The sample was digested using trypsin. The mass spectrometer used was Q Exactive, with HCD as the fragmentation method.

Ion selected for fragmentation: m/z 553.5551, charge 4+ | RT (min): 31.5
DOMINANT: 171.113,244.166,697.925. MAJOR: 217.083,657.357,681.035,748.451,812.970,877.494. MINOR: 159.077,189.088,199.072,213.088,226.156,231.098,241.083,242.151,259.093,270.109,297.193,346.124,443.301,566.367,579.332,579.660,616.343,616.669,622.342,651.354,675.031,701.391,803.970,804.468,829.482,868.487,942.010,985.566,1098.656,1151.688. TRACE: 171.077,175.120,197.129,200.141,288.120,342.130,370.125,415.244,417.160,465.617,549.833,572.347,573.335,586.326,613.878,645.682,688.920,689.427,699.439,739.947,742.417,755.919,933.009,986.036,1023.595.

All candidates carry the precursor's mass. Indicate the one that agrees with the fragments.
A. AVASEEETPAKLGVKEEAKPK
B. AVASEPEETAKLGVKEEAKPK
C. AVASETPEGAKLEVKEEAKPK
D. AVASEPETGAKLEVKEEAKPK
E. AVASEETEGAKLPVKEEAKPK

A
b and y ions with a match: 21 for A, 17 for B, 13 for C, 13 for D and 16 for E.

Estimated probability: 99%
Identified fragments: {"159.077": "internal AS", "171.113": "b(2)", "189.088": "internal SE-CO", "199.072": "internal SE-H2O", "200.141": "internal AK", "213.088": "internal ET-H2O", "217.083": "internal SE", "226.156": "y(2)-H2O", "231.098": "internal ET", "241.083": "internal EE-H2O", "242.151": "b(3)", "244.166": "y(2)", "259.093": "internal EE", "270.109": "internal ASE-H2O", "288.120": "internal ASE", "297.193": "internal PAK", "346.124": "internal SEE", "415.244": "y(7)(2+)", "417.160": "internal ASEE", "443.301": "y(4)", "465.617": "y(13)(3+)", "549.833": "y(10)(2+)", "566.367": "internal PAKLGV", "572.347": "y(5)", "613.878": "y(11)(2+)", "657.357": "y(18)(3+)", "681.035": "y(19)(3+)", "688.920": "y(13)-H2O(2+)", "689.427": "y(13)-H2O(2+) iso1", "697.925": "y(13)(2+)", "701.391": "y(6)", "739.947": "y(14)-NH3(2+)", "748.451": "y(14)(2+)", "755.919": "b(15)(2+)", "803.970": "y(15)-H2O(2+)", "804.468": "y(15)-NH3(2+)", "812.970": "y(15)(2+)", "829.482": "y(7)", "868.487": "y(16)-H2O(2+)", "877.494": "y(16)(2+)", "933.009": "y(17)-H2O(2+)", "942.010": "y(17)(2+)", "985.566": "y(9)", "1098.656": "y(10)"}